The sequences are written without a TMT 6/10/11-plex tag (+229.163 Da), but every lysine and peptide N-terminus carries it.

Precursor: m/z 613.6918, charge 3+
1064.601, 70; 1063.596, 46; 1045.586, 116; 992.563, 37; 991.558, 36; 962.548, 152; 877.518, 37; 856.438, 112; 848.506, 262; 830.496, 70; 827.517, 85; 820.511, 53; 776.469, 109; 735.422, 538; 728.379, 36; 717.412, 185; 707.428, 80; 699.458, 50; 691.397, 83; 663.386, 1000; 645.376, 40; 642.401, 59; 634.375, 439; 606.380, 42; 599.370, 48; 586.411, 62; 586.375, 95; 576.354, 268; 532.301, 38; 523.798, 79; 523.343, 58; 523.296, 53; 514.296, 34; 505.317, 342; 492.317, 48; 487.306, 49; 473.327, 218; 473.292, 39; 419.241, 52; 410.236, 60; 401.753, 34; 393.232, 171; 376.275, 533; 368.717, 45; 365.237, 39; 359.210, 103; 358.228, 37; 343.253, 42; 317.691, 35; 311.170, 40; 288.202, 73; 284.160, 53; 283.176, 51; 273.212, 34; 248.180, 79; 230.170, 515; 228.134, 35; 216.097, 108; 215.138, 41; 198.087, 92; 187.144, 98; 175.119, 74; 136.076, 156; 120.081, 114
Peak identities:
y1 +K 376.275
y2 +E 505.317
y3 +A 576.354
y4 +S 663.386
y5 +I 776.469
y6 +T 877.518
y7 +N 991.558
b1 +Y 393.232
b3 +LQ 634.375
b4 +T 735.422
b5 +L 848.506
b6 +N 962.548
b7 +T 1063.596
y2-H2O 487.306
y4-H2O 645.376
b4-H2O 717.412
b5-H2O 830.496
b7-H2O 1045.586
a1 365.237
a3 606.380
a4 707.428
a5 820.511
int TL-CO 187.144
int NT-H2O 198.087
int TL 215.138
int NT 216.097
int LN 228.134
immonium Y 136.076
tag ion 230.170
y7 13C 992.563
Leading candidate: YLQTLNTISAEK
Est. probability: 99%
Modified residues: only the fixed ones; Precursor neutral mass: 1838.054 Da; Order not shown by the fragments: L2-Q3

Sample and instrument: The sample under study is from Drosophila melanogaster. The sample: run type: fraction series; strain: w1118; material: thorax (skeletal muscle), male; mixed conditions: age 1 week and 8 weeks; fraction: 3. Protein cleavage by trypsin. The fragmentation method was HCD, and the measurements were made on Orbitrap Fusion.